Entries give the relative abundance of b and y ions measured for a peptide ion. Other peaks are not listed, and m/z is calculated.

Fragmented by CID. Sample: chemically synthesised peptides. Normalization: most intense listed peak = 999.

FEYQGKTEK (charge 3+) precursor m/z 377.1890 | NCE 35
147.113 45 = y1, 189.105 2 = y3^2+
253.153 2 = y4^2+, 276.155 13 = y2
277.118 196 = b2, 281.663 18 = y5^2+
345.693 19 = y6^2+, 377.182 3 = b6^2+
377.203 3 = y3, 427.224 999 = y7^2+
427.706 364 = b7^2+, 440.182 13 = b3
491.746 522 = y8^2+, 492.227 522 = b8^2+
505.298 6 = y4, 562.320 98 = y5
568.240 6 = b4, 625.262 3 = b5
690.378 13 = y6, 753.357 5 = b6
853.441 1 = y7, 854.404 4 = b7

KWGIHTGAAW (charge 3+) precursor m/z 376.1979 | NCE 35
158.094 1 = b2^2+, 186.605 2 = b3^2+
205.097 442 = y1, 243.147 2 = b4^2+
276.134 51 = y2, 311.677 18 = b5^2+
315.182 19 = b2, 321.653 1 = y6^2+
347.171 3 = y3, 378.195 1 = y7^2+
390.711 6 = b7^2+, 404.193 2 = y4
426.230 261 = b8^2+, 461.748 999 = b9^2+
485.287 3 = b4, 499.746 86 = y9^2+
505.241 8 = y5, 622.346 8 = b5
642.299 1 = y6, 723.394 2 = b6
780.415 1 = b7, 812.405 1 = y8
851.452 1 = b8

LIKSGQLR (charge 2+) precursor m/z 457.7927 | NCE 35
175.119 49 = y1, 227.175 77 = b2
237.145 3 = y4^2+, 250.166 6 = b5^2+
288.203 17 = y2, 314.195 9 = b6^2+
344.709 999 = y6^2+, 355.270 57 = b3
370.737 21 = b7^2+, 401.251 215 = y7^2+
416.262 34 = y3, 442.302 98 = b4
473.283 161 = y4, 499.324 20 = b5
560.315 755 = y5, 627.382 26 = b6
688.410 579 = y6, 740.466 35 = b7
801.494 54 = y7